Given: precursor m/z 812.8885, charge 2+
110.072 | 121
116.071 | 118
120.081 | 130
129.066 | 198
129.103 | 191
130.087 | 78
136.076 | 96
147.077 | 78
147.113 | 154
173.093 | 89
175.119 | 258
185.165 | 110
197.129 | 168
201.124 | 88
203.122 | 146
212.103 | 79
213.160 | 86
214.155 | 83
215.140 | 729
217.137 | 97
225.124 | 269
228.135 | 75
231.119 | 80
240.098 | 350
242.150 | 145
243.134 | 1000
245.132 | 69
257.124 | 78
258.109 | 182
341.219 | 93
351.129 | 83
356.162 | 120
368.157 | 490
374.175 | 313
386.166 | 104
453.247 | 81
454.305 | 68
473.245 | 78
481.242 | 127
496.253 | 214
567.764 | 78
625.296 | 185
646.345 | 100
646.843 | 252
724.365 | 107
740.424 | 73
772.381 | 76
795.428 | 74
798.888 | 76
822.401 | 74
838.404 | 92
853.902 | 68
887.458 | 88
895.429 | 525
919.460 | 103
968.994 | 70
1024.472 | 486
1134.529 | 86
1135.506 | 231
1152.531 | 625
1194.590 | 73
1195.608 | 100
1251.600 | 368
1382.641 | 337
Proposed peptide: [Acetyl]-TVMVQEGNVESAYR, probability 70%
Peaks accounted for:
175.119 → y1
496.253 → y4
625.296 → y5
724.365 → y6
838.404 → y7
895.429 → y8
1024.472 → y9
1152.531 → y10
1251.600 → y11
1382.641 → y12
243.134 → b2
374.175 → b3
473.245 → b4
1134.529 → y10-H2O
1135.506 → y10-NH3
567.764 → y10-H2O++
225.124 → b2-H2O
356.162 → b3-H2O
116.071 → a1
215.140 → a2
203.122 → internal-VM-CO
228.135 → internal-VQ
231.119 → internal-VM
240.098 → internal-QE-H2O
258.109 → internal-QE
136.076 → Imm-Y

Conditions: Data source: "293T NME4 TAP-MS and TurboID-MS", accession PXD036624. Taxon: Homo sapiens. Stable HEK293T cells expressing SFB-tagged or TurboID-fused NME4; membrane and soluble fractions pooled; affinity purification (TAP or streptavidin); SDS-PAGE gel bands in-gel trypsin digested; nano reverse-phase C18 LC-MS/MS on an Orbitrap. Experimental condition: strain: HEK293T; material: cells; treatment: bait: NME4. Enzyme used for proteolysis: trypsin. MS instrument: Q Exactive HF | fragmentation: HCD.